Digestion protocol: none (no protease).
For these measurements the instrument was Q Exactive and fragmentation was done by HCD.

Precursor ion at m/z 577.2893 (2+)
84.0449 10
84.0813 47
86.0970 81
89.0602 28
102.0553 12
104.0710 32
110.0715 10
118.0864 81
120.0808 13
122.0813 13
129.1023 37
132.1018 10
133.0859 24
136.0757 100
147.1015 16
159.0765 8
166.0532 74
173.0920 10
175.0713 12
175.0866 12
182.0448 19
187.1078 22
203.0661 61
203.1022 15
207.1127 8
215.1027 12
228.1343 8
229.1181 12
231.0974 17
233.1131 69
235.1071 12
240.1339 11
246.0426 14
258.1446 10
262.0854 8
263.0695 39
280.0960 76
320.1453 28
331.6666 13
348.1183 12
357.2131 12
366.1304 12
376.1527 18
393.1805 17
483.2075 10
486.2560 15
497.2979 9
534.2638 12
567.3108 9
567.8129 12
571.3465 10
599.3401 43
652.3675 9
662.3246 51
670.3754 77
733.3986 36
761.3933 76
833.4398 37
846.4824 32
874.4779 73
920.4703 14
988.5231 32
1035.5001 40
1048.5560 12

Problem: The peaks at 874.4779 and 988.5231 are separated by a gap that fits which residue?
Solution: The residue mass of asparagine (N) is 114.0429, which matches the gap of 114.0452.

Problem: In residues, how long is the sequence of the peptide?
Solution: Residue count: 9.

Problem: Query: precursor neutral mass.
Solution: Applying (m/z − 1.00728) × 2 yields 1152.564 Da.

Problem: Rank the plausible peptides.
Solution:
1. RETFQVLNM(ox) - 99%

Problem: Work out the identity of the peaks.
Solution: 84.0449 is Imm-E-H2O, 86.0970 is Imm-L/I, 102.0553 is Imm-E, 120.0808 is Imm-F, 166.0532 is y1, 262.0854 is y2-H2O, 263.0695 is y2-NH3, 280.0960 is y2, 331.6666 is b5²⁺, 376.1527 is y3-NH3, 393.1805 is y3, 486.2560 is b8-NH3²⁺, 534.2638 is b4, 662.3246 is b5, 733.3986 is a6, 761.3933 is b6, 846.4824 is a7, 874.4779 is b7, 988.5231 is b8

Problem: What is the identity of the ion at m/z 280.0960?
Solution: It is y2 at m/z 280.0960: the last 2 residues (NM), charge 1+.

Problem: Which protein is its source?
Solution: Transcription elongation factor SPT5 (SUPT5H, O00267), residues 555 to 563.

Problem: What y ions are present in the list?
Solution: y1, y2 and y3.